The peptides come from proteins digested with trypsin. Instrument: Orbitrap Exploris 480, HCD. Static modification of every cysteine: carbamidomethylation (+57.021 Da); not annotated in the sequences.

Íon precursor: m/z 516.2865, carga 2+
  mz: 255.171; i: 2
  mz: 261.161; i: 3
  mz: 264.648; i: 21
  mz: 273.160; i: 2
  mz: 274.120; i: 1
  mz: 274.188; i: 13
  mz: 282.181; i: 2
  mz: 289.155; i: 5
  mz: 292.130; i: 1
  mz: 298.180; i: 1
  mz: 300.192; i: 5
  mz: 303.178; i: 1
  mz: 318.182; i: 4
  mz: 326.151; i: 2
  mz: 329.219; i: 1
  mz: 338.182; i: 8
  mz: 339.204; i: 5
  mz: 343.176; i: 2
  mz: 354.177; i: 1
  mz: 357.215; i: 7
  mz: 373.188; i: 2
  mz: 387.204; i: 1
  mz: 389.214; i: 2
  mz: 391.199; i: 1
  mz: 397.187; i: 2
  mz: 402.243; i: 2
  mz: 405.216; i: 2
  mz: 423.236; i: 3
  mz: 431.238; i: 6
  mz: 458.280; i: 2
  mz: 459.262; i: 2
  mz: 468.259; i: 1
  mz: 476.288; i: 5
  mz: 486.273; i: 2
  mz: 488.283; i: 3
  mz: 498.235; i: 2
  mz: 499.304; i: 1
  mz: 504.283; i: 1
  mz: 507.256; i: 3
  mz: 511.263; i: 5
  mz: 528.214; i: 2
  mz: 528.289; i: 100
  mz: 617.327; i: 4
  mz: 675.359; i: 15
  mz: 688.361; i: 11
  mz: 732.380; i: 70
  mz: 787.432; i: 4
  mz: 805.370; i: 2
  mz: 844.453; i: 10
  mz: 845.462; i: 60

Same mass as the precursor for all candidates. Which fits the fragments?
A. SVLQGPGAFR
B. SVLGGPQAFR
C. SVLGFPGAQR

Answer: C (SVLGFPGAQR). In terms of matched b and y ions, the counts are 4 for A, 7 for B and 12 for C.

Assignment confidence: 0.99
What each peak is:
- 264.648: y5 2+
- 282.181: b3-H2O
- 300.192: b3
- 303.178: y2
- 318.182: LGF internal
- 329.219: a4
- 338.182: y6 2+
- 339.204: b4-H2O
- 354.177: PGAQ internal
- 357.215: b4
- 373.188: FPGA internal
- 423.236: y8 2+
- 431.238: y4
- 476.288: a5
- 486.273: b5-H2O
- 504.283: b5
- 511.263: y5-NH3
- 528.289: y5
- 675.359: y6
- 732.380: y7
- 845.462: y8
Further peaks fit a co-eluting peptide: WGVAEVDVR/2 at m/z 515.77, with y2 274.188, b3 343.176, y3 389.214, y4 488.283, y5 617.327, y6 688.361, y7 787.432, y8 844.453